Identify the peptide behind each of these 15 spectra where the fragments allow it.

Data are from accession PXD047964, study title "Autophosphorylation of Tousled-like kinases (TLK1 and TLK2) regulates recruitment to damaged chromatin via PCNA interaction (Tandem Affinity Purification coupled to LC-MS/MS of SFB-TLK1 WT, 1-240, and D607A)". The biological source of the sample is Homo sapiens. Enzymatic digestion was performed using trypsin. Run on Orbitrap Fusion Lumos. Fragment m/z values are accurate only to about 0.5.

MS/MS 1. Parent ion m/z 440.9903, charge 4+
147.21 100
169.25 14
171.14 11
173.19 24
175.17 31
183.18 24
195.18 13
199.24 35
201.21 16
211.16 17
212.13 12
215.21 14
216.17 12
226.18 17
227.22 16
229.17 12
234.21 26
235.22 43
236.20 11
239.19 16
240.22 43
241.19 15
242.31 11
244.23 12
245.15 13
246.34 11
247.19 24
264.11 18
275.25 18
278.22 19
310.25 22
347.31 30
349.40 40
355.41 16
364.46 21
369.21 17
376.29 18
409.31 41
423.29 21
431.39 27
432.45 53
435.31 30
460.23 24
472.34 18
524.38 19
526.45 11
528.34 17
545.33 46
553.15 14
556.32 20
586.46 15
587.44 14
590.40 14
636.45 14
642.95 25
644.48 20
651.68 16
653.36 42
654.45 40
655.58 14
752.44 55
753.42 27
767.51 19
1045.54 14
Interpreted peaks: 147.21 -> y1, 275.25 -> y2, 432.45 -> y8(2+), 226.18 -> b2, 526.45 -> b5, 651.68 -> b12(2+), 642.95 -> b12-18(2+)
Possible peptides: {"KPKTAEAD(cam)TSSELAKK": "possible, 40%", "KPKTAE(cam)ADTSSELAKK": "unlikely, 10%", "KPK(cam)TAEADTSSELAKK": "unlikely, 5%"}
The fragments leave the site open.

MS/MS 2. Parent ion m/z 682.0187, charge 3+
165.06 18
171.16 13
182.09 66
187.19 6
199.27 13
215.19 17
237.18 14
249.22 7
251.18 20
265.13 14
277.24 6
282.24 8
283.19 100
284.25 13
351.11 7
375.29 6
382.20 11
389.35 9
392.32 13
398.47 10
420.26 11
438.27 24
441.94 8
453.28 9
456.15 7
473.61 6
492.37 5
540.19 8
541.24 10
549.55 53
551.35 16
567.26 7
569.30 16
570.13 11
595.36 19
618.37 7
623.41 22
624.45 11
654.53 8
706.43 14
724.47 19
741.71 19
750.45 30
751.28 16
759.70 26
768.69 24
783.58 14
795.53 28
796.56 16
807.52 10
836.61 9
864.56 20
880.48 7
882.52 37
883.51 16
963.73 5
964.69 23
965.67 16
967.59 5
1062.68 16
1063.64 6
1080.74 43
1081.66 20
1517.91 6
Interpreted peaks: 182.09 -> y1, 283.19 -> y2, 964.69 -> y9, 251.18 -> b2, 382.20 -> b3, 453.28 -> b4, 623.41 -> b6, 724.47 -> b7, 795.53 -> b8, 398.47 -> b8(2+), 882.52 -> b9, 441.94 -> b9(2+), 1080.74 -> b11, 541.24 -> b11(2+), 768.69 -> b16(2+), 265.13 -> y2-18, 706.43 -> b7-18, 864.56 -> b9-18, 595.36 -> a6, 624.45 -> b6 13C, 796.56 -> b8 13C, 883.51 -> b9 13C, 965.67 -> y9 13C, 1081.66 -> b11 13C
Possible peptides: {"LHMAGLTASPTPPSSSIITY": "confident, 99%"}
Modifications: none
Precursor mass error: -0.2 ppm
Protein's organism: Homo sapiens
Termini: one end was not made by the enzyme

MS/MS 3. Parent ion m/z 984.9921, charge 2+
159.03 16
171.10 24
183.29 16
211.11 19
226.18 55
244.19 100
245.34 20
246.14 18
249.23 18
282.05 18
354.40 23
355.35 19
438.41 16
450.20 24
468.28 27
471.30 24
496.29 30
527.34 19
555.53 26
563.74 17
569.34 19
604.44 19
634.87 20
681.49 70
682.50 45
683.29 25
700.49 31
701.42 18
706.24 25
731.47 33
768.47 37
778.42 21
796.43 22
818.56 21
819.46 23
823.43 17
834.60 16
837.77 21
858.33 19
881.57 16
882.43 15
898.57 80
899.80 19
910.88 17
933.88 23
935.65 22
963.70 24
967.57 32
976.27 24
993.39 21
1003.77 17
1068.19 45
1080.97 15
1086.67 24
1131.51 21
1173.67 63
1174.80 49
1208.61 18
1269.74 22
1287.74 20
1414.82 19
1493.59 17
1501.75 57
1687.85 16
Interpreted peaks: 700.49 -> y8, 898.57 -> y10, 1086.67 -> y12, 1173.67 -> y13, 1414.82 -> y15, 1501.75 -> y16, 1687.85 -> y17, 468.28 -> b4, 796.43 -> b7, 1269.74 -> b12, 881.57 -> y10-17, 450.20 -> b4-18, 778.42 -> b7-18, 967.57 -> b9-17, 527.34 -> a5, 768.47 -> a7, 976.27 -> precursor-18(2+), 159.03 -> immonium W, 701.42 -> y8 13C, 1174.80 -> y13 13C
Possible peptides: {"PPSWSQLSTSPTPGSAAAAR": "probable, 90%"}
Modifications: none
Precursor mass error: -0.2 ppm
Protein's organism: Homo sapiens
Termini: one end was not made by the enzyme

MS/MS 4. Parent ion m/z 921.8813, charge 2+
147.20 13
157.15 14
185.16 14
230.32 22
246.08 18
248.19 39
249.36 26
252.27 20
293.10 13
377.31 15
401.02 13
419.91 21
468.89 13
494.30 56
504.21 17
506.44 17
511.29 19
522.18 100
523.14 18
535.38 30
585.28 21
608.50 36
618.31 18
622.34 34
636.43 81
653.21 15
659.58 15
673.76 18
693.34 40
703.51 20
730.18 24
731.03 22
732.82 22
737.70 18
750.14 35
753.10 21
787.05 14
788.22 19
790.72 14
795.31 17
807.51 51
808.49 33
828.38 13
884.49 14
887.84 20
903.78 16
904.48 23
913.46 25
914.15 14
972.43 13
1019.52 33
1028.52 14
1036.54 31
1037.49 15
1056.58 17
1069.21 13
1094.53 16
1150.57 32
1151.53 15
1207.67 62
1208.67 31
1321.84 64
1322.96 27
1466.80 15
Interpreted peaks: 147.20 -> y1, 248.19 -> y2, 377.31 -> y3, 535.38 -> y5, 622.34 -> y6, 807.51 -> y8, 1150.57 -> y11, 1207.67 -> y12, 1321.84 -> y13, 730.18 -> y14(2+), 522.18 -> b5, 636.43 -> b6, 693.34 -> b7, 1036.54 -> b10, 1466.80 -> b15, 230.32 -> y2-18, 504.21 -> b5-18, 618.31 -> b6-18, 494.30 -> a5, 904.48 -> b9-17 or y9-18, 523.14 -> b5 13C, 808.49 -> y8 13C, 1037.49 -> b10 13C, 1151.53 -> y11 13C, 1208.67 -> y12 13C, 1322.96 -> y13 13C
Possible peptides: {"AN(-nh3)SEHNGPMDGQSGTETK": "likely, 70%"}

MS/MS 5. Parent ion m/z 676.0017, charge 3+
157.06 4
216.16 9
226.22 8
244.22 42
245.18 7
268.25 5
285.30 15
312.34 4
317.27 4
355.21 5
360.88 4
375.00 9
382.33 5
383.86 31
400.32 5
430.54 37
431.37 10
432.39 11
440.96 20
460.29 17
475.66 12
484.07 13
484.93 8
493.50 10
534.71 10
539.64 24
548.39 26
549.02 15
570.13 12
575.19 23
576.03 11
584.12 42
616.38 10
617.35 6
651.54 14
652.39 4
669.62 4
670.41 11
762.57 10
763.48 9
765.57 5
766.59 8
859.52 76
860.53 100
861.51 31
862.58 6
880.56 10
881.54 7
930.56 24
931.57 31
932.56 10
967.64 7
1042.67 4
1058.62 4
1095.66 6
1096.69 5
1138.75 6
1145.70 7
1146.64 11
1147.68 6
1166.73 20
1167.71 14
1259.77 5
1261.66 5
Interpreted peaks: none
Possible peptides: none found

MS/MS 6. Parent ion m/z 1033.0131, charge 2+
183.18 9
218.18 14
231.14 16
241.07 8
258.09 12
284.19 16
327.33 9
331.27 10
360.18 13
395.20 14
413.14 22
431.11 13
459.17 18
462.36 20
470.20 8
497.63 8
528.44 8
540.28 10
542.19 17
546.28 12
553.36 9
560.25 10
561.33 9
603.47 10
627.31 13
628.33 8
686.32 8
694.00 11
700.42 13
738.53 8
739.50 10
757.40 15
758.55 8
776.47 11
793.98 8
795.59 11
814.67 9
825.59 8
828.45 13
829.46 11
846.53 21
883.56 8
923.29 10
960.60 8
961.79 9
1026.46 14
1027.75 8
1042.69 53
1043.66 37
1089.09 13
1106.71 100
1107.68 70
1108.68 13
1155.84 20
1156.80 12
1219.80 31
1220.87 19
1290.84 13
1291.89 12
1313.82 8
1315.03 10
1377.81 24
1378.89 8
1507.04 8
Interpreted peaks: 218.18 -> y2, 331.27 -> y3, 462.36 -> y4, 795.59 -> y7, 1106.71 -> y10, 1219.80 -> y11, 1290.84 -> y12, 1377.81 -> y13, 560.25 -> b5, 846.53 -> b8, 183.18 -> b2-18, 284.19 -> b3-18, 757.40 -> b7-18, 828.45 -> b8-18, 758.55 -> b7-18 13C, 1107.68 -> y10 13C, 1220.87 -> y11 13C, 1291.89 -> y12 13C, 1378.89 -> y13 13C
Possible peptides: {"EATEEQSALPTLM(ox)SVMLAK": "confident, 98%"}
Modifications: oxidation on M13
Precursor mass error: -0.1 ppm
Protein's organism: Homo sapiens

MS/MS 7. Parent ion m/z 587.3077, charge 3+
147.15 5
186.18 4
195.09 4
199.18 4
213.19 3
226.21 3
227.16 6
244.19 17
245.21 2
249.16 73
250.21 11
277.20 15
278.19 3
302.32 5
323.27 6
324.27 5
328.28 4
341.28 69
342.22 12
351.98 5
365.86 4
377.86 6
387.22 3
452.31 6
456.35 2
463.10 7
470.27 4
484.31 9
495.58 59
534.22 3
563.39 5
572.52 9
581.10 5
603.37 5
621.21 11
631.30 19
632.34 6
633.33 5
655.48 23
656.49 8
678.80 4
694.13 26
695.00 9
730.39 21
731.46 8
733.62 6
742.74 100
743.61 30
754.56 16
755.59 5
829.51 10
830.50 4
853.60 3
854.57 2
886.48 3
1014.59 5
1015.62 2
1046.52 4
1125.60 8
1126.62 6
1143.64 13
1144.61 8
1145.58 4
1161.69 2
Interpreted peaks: 147.15 -> y1, 244.19 -> y2, 341.28 -> y3, 470.27 -> y4, 655.48 -> y6, 754.56 -> y7, 377.86 -> y7(2+), 853.60 -> y8, 694.13 -> y12(2+), 742.74 -> y13(2+), 495.58 -> y13(3+), 277.20 -> b2, 226.21 -> y2-18, 227.16 -> y2-17, 323.27 -> y3-18, 452.31 -> y4-18, 1143.64 -> y10-17, 249.16 -> a2, 656.49 -> y6 13C, 755.59 -> y7 13C
Possible peptides: {"YLPPEC(cam)FVVGKEPPK": "confident, 99%"}
Modifications: carbamidomethylation on C6
Precursor mass error: -0.1 ppm
Termini: one end was not made by the enzyme

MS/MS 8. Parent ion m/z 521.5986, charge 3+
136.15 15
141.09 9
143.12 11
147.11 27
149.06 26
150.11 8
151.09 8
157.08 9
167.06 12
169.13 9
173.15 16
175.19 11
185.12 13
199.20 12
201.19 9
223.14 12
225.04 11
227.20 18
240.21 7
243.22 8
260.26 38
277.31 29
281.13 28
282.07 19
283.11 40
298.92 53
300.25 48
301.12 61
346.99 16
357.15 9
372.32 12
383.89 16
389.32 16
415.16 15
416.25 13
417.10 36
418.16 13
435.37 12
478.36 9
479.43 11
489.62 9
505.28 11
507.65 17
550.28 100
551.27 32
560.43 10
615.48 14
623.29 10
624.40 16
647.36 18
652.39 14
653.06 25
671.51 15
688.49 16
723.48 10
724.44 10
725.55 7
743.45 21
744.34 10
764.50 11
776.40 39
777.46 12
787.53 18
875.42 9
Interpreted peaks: 147.11 -> y1, 260.26 -> y2, 560.43 -> y4, 688.49 -> y5, 787.53 -> y6, 550.28 -> b4, 647.36 -> b5, 776.40 -> b6, 875.42 -> b7, 652.39 -> b10(2+), 243.22 -> y2-17, 435.37 -> b3 or b10(3+), 136.15 -> immonium Y, 551.27 -> b4 13C, 777.46 -> b6 13C
Possible peptides: {"RYDDPEVQK(cam)DIK": "possible, 60%", "RYDDPEVQKD(cam)IK": "unlikely, 10%"}
The fragments leave the site open.

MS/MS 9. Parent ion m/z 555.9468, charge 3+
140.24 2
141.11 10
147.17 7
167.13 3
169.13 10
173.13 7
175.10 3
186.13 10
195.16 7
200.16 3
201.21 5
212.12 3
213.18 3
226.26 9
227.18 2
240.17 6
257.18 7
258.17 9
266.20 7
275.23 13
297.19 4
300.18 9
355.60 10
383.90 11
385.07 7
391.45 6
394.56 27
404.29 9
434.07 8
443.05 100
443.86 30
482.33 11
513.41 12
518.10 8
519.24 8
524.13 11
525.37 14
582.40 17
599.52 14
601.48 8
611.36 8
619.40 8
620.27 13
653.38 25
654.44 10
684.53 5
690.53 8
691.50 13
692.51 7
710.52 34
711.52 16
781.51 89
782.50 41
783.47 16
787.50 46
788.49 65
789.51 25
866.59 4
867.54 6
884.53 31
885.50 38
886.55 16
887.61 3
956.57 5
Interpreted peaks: 147.17 -> y1, 275.23 -> y2, 404.29 -> y3, 620.27 -> y5, 691.50 -> y6, 788.49 -> y7, 885.50 -> y8, 443.05 -> y8(2+), 956.57 -> y9, 226.26 -> b2, 525.37 -> b5, 582.40 -> b6, 710.52 -> b7, 781.51 -> b8, 391.45 -> b8(2+), 524.13 -> b11(2+), 257.18 -> y2-18, 867.54 -> y8-18, 711.52 -> b7 13C, 782.50 -> b8 13C, 789.51 -> y7 13C, 886.55 -> y8 13C
Possible peptides: {"KPPAMGQAPPATN(deam)EQK": "probable, 95%"}
Modifications: deamidation on N13
Precursor mass error: -0.4 ppm
Protein's organism: Homo sapiens

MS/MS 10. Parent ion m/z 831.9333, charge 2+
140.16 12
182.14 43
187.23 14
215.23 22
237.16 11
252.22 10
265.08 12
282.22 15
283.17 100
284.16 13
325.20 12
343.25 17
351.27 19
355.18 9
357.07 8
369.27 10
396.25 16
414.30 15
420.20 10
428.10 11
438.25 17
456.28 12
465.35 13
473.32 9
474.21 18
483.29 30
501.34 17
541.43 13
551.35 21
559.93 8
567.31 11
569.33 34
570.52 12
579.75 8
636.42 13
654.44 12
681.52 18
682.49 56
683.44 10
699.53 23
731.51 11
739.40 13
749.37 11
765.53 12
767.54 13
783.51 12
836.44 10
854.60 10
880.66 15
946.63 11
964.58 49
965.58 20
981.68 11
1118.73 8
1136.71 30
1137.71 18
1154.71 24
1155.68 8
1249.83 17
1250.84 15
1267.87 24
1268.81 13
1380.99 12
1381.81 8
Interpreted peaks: 182.14 -> y1, 283.17 -> y2, 683.44 -> y6, 964.58 -> y9, 343.25 -> b4, 414.30 -> b5, 501.34 -> b6, 699.53 -> b8, 1154.71 -> b13, 1267.87 -> b14, 325.20 -> b4-18, 483.29 -> b6-18, 681.52 -> b8-18, 1136.71 -> b13-18, 473.32 -> a6, 396.25 -> y3 or b5-18, 1249.83 -> y12 or b14-18, 965.58 -> y9 13C, 1137.71 -> b13-18 13C, 1155.68 -> b13 13C, 1268.81 -> b14 13C
Possible peptides: {"AGLTASPTPPSSSIITY": "confident, 99%"}
Modifications: none
Precursor mass error: +0.5 ppm
Protein's organism: Homo sapiens
Termini: one end was not made by the enzyme

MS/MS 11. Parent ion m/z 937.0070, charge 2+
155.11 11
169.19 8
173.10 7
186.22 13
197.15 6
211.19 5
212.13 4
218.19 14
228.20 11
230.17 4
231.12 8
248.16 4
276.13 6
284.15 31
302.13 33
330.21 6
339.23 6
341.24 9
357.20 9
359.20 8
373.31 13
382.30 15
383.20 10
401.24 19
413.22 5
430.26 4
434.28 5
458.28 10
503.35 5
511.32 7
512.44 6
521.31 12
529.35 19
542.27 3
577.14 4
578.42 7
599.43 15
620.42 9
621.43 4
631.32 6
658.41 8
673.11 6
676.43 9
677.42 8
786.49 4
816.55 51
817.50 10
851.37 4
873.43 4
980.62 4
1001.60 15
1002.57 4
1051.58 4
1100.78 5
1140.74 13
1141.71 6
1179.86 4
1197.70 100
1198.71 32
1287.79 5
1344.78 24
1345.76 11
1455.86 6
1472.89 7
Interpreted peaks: 218.19 -> y2, 434.28 -> y4, 521.31 -> y5, 620.42 -> y6, 816.55 -> y8, 1001.60 -> y9, 1100.78 -> y10, 1197.70 -> y11, 599.43 -> y11(2+), 1344.78 -> y12, 673.11 -> y12(2+), 1472.89 -> y13, 786.49 -> y14(2+), 173.10 -> b2, 302.13 -> b3, 401.24 -> b4, 529.35 -> b5, 676.43 -> b6, 330.21 -> y3-17, 503.35 -> y5-18, 1179.86 -> y11-18, 1455.86 -> y13-17, 155.11 -> b2-18, 284.15 -> b3-18, 511.32 -> b5-18, 658.41 -> b6-18, 373.31 -> a4, 621.43 -> y6 13C, 817.50 -> y8 13C, 1002.57 -> y9 13C, 1198.71 -> y11 13C, 1345.76 -> y12 13C
Possible peptides: {"ATEVQFPVK(cam)PVVSSEAK": "likely, 75%"}

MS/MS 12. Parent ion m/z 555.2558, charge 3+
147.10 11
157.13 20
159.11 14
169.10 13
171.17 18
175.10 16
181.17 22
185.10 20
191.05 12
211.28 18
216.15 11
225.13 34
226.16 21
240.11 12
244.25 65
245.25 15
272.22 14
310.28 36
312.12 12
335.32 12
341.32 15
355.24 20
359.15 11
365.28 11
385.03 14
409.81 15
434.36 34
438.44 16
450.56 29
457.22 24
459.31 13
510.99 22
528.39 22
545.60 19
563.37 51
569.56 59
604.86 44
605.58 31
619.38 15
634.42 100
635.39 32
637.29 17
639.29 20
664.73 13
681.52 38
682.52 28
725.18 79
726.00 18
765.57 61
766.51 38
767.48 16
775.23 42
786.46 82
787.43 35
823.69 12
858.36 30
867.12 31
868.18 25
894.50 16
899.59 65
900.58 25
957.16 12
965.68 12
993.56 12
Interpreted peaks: 175.10 -> y1, 335.32 -> y2, 434.36 -> y3, 563.37 -> y4, 634.42 -> y5, 765.57 -> y6, 993.56 -> y8, 681.52 -> y11(2+), 725.18 -> y12(2+), 216.15 -> b2, 459.31 -> b4, 786.46 -> b7, 899.59 -> b8, 450.56 -> b8(2+), 528.39 -> a5, 635.39 -> y5 13C, 766.51 -> y6 13C, 787.43 -> b7 13C, 900.58 -> b8 13C
Possible peptides: {"SQSRPN(deam)DIMAEVC(cam)R": "probable, 95%"}
Modifications: deamidation on N6 and carbamidomethylation on C13
Precursor mass error: +0.1 ppm
Protein's organism: Homo sapiens

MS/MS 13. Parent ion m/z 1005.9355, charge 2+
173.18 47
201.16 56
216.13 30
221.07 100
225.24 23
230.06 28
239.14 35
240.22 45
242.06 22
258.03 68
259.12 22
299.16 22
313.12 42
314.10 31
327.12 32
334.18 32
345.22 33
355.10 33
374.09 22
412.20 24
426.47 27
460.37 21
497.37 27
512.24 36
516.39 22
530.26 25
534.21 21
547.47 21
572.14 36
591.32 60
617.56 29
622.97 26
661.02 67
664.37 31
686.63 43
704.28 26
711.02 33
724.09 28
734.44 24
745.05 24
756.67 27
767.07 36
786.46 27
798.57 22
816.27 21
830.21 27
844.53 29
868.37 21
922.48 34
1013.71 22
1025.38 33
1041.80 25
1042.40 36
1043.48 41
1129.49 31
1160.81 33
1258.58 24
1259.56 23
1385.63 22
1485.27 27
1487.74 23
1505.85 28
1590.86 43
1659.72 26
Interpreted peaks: 221.07 -> y2, 334.18 -> y3, 591.32 -> y6, 374.09 -> b4, 704.28 -> b7, 1042.40 -> b10, 1129.49 -> b11, 711.02 -> b14(2+), 242.06 -> b3-18, 1025.38 -> b10-17, 1258.58 -> b12-18, 1659.72 -> b17-18, 1259.56 -> b12-18 13C
Possible peptides: {"ASTNNESSNHSFGSLGSLSD": "confident, 99%"}
Modifications: none
Precursor mass error: +0.1 ppm
Protein's organism: Homo sapiens
Termini: one end was not made by the enzyme

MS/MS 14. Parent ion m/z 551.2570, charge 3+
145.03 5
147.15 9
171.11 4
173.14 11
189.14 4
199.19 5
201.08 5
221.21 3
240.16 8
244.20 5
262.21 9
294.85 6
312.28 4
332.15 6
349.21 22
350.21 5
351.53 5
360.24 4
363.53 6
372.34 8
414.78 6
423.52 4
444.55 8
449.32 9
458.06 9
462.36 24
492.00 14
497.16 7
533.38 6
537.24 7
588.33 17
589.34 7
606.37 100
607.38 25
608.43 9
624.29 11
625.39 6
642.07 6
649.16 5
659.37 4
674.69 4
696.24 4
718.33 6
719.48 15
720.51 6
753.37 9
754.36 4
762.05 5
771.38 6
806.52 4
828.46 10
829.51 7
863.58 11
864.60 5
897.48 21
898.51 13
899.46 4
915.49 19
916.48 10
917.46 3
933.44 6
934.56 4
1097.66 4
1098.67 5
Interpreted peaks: 147.15 -> y1, 262.21 -> y2, 349.21 -> y3, 462.36 -> y4, 606.37 -> y6, 719.48 -> y7, 360.24 -> y7(2+), 806.52 -> y8, 863.58 -> y9, 1097.66 -> y11, 718.33 -> y14(2+), 762.05 -> y15(2+), 933.44 -> b9, 753.37 -> b15(2+), 244.20 -> y2-18, 588.33 -> y6-18, 199.19 -> b2-18, 537.24 -> b5-18, 624.29 -> b6-18, 771.38 -> b7-18, 828.46 -> b8-18, 414.78 -> b8-18(2+), 915.49 -> b9-18, 189.14 -> a2, 350.21 -> y3 13C, 607.38 -> y6 13C, 720.51 -> y7 13C, 829.51 -> b8-18 13C, 864.60 -> y9 13C, 916.48 -> b9-18 13C, 934.56 -> b9 13C
Possible peptides: {"ESSNHSFGSLGSLSDK": "confident, 99%"}
Modifications: none
Precursor mass error: +0.4 ppm
Protein's organism: Homo sapiens
Termini: one end was not made by the enzyme

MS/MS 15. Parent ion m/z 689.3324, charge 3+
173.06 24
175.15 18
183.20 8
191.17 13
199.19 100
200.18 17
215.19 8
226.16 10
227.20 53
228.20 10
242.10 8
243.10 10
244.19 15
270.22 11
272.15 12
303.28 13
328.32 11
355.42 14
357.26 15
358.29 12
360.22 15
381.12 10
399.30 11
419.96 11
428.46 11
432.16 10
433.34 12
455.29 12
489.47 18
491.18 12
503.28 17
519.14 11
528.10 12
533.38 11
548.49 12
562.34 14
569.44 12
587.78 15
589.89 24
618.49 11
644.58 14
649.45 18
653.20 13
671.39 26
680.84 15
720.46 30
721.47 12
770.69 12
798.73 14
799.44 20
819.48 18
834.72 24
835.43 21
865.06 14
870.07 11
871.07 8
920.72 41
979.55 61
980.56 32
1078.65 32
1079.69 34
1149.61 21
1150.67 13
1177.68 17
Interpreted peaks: 175.15 -> y1, 360.22 -> y2, 489.47 -> y3, 649.45 -> y4, 720.46 -> y5, 819.48 -> y6, 979.55 -> y7, 1078.65 -> y8, 1177.68 -> y9, 770.69 -> y12(2+), 834.72 -> y14(2+), 870.07 -> y15(2+), 920.72 -> y16(2+), 227.20 -> b2, 328.32 -> b3, 399.30 -> b4, 199.19 -> a2, 721.47 -> y5 13C, 980.56 -> y7 13C
Possible peptides: {"ILTAAGSC(cam)DVVC(cam)VAC(cam)EK(cam)R": "likely, 65%", "ILTAAGSC(cam)DVVC(cam)VAC(cam)E(cam)KR": "unlikely, 10%"}
The fragments leave the site open.